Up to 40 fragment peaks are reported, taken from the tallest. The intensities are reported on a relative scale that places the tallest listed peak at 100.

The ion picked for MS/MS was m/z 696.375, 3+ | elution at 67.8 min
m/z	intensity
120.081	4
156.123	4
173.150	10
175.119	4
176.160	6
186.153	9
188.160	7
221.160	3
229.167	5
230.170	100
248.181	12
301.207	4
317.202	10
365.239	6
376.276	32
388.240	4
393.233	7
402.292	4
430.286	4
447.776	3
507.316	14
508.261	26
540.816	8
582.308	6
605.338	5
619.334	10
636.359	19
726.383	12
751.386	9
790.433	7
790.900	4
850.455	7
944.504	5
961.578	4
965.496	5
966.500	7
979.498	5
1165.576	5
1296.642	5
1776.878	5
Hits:
  [TMT6plex]-YDGK[TMT6plex]WEVDEMK[TMT6plex]: 99%
Formula: C86[13C]12H150N17[15N]3O27S
Explained intensity: 65%
Bonds covered: 9 of 10
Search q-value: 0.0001
Neutral mass: 2086.103 Da
Peaks accounted for: tag ion 230.170 | a1+ 365.239 | y1+ 376.276 | b1+ 393.233 | y2+ 507.316 | b2+ 508.261 | b6++ 619.334 | y3+ 636.359 | b8++ 726.383 | y4+ 751.386 | y9++ 790.433 | b9++ 790.900 | y5+ 850.455 | y6+ 979.498 | y7+ 1165.576

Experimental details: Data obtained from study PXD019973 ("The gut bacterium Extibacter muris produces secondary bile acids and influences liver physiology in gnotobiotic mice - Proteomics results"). Biological source: Mus musculus. The sample: material: liver. The protease used was trypsin. Mass spectrometer: Q Exactive HF.